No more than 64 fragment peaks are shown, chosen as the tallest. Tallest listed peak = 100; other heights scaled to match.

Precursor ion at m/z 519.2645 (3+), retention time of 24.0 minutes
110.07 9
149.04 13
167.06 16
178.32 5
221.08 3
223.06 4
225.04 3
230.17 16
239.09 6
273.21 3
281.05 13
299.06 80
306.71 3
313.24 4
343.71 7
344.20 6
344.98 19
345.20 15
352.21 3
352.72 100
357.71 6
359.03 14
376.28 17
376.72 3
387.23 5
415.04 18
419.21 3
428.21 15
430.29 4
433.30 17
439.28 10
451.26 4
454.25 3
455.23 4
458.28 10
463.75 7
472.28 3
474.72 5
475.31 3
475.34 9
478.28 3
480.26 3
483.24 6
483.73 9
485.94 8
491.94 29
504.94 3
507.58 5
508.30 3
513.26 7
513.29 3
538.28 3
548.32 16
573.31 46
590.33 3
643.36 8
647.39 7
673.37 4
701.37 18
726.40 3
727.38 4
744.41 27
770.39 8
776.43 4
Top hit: (tmt)-DLDQC(triox)RDGK(tmt)
ID confidence: 0.85
Other candidates: none close
Explained intensity: 44%
Backbone bonds with an ion: 8 of 8
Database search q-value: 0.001
From protein: Protein S100-A10 (S100a10, P08207)
Measured neutral mass: 1554.772 Da
Peak identities: 376.28 (y1) | 433.30 (y2) | 548.32 (y3) | 352.72 (y4^2) | 428.21 (y5^2) | 345.20 (b1) | 458.28 (b2) | 573.31 (b3) | 701.37 (b4) | 343.71 (y4-H2O^2) | 344.20 (y4-NH3^2) | 419.21 (y5-H2O^2) | 483.24 (y6-H2O^2) | 483.73 (y6-NH3^2) | 430.29 (a2) | 673.37 (a4) | 513.26 (p-H2O^3) | 230.17 (intact tag)

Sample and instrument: This one is from Mus musculus. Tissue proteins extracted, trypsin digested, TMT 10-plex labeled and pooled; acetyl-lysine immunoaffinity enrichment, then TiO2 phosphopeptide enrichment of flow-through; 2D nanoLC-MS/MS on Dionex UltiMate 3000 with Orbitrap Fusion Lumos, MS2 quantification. Conditions of this sample: strain: C57BL/6J; material: quadriceps muscle; extract: TiO2 phosphopeptide enrichment (acetyl-lysine flow-through); sex: female; mixed groups: young, aged, aged + Corylin, pooled reference. Proteins were proteolysed with trypsin. The instrument was Orbitrap Fusion Lumos.